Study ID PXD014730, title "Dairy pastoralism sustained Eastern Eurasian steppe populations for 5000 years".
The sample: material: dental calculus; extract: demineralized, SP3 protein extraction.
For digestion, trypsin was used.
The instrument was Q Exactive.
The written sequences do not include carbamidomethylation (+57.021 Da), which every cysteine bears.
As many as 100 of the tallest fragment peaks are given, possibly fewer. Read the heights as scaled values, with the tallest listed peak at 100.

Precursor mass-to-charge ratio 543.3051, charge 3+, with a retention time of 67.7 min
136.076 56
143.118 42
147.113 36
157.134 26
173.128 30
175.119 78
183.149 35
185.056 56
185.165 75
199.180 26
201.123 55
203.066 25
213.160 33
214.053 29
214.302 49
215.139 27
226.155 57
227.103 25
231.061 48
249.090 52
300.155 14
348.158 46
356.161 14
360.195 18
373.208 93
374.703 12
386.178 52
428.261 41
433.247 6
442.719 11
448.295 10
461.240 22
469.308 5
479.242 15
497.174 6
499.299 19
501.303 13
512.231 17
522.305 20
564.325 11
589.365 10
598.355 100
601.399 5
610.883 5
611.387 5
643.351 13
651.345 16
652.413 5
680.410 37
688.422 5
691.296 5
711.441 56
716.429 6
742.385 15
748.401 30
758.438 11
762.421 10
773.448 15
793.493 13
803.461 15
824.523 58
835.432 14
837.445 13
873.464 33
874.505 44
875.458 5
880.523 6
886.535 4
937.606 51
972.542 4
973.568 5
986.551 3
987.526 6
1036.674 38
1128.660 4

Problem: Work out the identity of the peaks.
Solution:
ion	m/z
y1	147.113
a2	203.066
b2	231.061
internal TM[Oxidation]V	348.158
internal M[Oxidation]VL	360.195
y3	373.208
internal ITM[Oxidation]V	461.240
y8 2+	469.308
y4	501.303
y5	598.355
b6	691.296
y6	711.441
y7	824.523
y8	937.606
y9	1036.674

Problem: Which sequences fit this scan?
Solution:
  DDITM[Oxidation]VLILPKPEK, probability 99%

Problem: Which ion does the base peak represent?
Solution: For m/z 598.355, the assignment is y5: the last 5 residues (PKPEK), charge 1+.

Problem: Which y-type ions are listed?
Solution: y1, y3, y4, y5, y6, y7, y8 and y9.

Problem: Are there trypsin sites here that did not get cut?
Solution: No missed sites.